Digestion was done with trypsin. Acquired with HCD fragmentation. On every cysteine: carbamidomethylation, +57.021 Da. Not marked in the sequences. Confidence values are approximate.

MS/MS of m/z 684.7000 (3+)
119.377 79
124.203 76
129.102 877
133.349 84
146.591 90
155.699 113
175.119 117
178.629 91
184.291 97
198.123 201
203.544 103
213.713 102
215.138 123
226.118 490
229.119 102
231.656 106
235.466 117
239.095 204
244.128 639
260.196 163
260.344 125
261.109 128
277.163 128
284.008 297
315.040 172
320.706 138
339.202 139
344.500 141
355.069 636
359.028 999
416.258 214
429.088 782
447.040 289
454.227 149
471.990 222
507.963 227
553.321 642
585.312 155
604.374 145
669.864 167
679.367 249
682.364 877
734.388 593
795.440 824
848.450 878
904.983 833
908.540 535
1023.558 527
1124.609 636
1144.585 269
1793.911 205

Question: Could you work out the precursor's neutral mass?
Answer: It comes to 2051.078 Da, via (m/z − 1.00728) × 3.

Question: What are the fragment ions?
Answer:
175.12,y1
416.26,y3
553.32,y4
277.16,y4^2
682.36,y5
795.44,y6
908.54,y7
1023.56,y8
1124.61,y9
669.86,y11^2
734.39,y12^2
848.45,y14^2
904.98,y15^2
244.13,b2
1144.59,b10
226.12,b2-H2O
339.20,b3-H2O
454.23,b4-H2O
215.14,internal-TL
229.12,internal-LD

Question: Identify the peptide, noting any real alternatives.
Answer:
1. N(+0.98)KLDLETLTDILEHQIR (strong, 90%)

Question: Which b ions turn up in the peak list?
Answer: b2 and b10.

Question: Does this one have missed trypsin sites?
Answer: The enzyme failed to cut after K2, giving a count of 1.

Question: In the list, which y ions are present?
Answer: y1, y3, y4, y5, y6, y7, y8, y9, y11, y12, y14 and y15.

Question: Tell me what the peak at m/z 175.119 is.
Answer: What appears at m/z 175.119 is y1, namely the last residue (R), charge 1+.